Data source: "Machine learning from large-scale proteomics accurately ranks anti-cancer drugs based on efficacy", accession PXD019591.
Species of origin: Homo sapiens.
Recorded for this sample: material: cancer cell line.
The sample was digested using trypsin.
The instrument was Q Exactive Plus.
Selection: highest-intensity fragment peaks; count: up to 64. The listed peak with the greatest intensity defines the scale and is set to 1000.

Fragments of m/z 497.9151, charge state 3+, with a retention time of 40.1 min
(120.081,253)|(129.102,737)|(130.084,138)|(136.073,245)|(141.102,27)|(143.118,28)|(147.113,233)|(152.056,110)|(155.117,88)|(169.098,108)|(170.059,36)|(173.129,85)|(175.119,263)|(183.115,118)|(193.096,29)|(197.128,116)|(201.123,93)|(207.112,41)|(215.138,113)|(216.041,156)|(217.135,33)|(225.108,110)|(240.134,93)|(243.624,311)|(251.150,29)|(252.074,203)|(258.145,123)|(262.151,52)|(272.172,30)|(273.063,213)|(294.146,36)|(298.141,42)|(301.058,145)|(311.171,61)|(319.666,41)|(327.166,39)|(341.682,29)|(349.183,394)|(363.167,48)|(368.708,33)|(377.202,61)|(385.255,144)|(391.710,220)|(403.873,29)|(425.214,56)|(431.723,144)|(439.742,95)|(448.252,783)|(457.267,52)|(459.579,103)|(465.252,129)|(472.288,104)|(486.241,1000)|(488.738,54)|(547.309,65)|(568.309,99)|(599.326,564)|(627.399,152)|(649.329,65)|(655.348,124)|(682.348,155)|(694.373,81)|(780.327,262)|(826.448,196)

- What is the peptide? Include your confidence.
  KES(+79.97)LQNLLHSSR
Reliability: 0.99

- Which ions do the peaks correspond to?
  y(1): 175.119
b(2)-18: 240.134
y(4)^2+: 243.624
b(2): 258.145
y(2): 262.151
b(3)-98: 327.166
b(6)-98^2+: 341.682
y(3): 349.183
internal-LHSS: 425.214
p-98^3+: 465.252
y(4): 486.241
b(5)-98: 568.309
y(5): 599.326
b(6)-98: 682.348
b(6): 780.327
y(7): 826.448

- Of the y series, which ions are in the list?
  y1, y2, y3, y4, y5 and y7.